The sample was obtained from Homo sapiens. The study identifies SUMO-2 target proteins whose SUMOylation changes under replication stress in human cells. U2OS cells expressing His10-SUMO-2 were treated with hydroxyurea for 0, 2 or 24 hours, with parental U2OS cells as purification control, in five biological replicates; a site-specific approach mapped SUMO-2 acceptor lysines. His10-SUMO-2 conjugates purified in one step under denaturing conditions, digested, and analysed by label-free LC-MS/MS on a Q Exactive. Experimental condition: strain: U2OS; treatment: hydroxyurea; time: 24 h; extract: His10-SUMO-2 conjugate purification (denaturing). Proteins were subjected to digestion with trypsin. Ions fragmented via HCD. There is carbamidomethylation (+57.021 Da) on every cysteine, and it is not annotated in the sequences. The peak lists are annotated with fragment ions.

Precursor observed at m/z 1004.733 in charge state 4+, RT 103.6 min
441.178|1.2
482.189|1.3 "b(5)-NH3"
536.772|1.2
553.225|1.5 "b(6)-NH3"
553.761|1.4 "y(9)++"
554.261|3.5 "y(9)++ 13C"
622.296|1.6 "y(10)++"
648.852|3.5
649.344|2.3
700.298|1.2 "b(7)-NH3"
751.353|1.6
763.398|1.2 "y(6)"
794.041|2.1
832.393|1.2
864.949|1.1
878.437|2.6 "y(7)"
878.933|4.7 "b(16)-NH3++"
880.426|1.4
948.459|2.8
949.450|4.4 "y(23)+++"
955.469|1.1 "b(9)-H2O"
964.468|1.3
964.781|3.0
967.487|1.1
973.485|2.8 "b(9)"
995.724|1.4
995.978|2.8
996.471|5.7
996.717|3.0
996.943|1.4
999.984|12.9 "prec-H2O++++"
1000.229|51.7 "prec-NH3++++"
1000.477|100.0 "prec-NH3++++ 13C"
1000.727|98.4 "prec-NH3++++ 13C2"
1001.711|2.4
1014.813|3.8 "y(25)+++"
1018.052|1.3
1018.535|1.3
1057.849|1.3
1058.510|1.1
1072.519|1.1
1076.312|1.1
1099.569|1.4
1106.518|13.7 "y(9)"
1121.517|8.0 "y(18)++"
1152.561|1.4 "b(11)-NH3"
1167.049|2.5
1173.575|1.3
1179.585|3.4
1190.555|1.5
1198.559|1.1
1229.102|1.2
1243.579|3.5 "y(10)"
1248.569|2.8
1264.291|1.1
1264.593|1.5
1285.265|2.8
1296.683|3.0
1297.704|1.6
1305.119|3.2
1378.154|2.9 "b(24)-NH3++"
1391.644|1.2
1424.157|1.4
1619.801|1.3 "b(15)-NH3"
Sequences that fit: {"QPGTDAFQKPVPLEQHPDYAEYIFHPMDLCTLEK picked at isotope +1": 0.60}